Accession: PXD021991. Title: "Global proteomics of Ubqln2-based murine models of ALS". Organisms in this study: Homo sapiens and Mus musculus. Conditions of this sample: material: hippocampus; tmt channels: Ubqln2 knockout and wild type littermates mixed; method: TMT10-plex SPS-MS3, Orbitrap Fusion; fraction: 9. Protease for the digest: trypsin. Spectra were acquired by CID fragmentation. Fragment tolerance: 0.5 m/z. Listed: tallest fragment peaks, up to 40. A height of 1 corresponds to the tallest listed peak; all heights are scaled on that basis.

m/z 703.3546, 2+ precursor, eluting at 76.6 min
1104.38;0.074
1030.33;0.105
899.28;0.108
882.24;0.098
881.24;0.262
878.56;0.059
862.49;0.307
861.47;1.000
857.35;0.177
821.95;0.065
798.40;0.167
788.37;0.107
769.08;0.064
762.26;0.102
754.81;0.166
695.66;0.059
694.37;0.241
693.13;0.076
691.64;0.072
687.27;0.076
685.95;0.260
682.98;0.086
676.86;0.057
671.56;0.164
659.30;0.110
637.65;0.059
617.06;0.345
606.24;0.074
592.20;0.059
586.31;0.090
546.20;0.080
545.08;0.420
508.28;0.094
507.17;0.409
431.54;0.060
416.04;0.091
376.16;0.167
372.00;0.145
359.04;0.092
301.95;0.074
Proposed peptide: (ac)-MQGGEPASVMK(tmt)
Estimated confidence: 99%
Competing matches: -
Modifications: acetylation on the N-terminus and a TMT 6/10/11-plex tag on K11
Formula: C56[13C]4H101N14[15N]O19S2
Theoretical neutral mass: 1404.6944 Da
Error: +0.2 ppm
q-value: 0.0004
Peak assignments:
| m/z | ion |
|---|---|
| 301.95 | b2 |
| 359.04 | b3 |
| 376.16 | y1 |
| 416.04 | b4 |
| 507.17 | y2 |
| 508.28 | y2 M+1 |
| 545.08 | b5 |
| 546.20 | b5 M+1 |
| 606.24 | y3 |
| 617.06 | y10 2+ |
| 694.37 | prec-H2O 2+ |
| 861.47 | y6 |
| 862.49 | y6 M+1 |
| 881.24 | b9-H2O |
| 899.28 | b9 |
| 1030.33 | b10 |
| 1104.38 | y9 |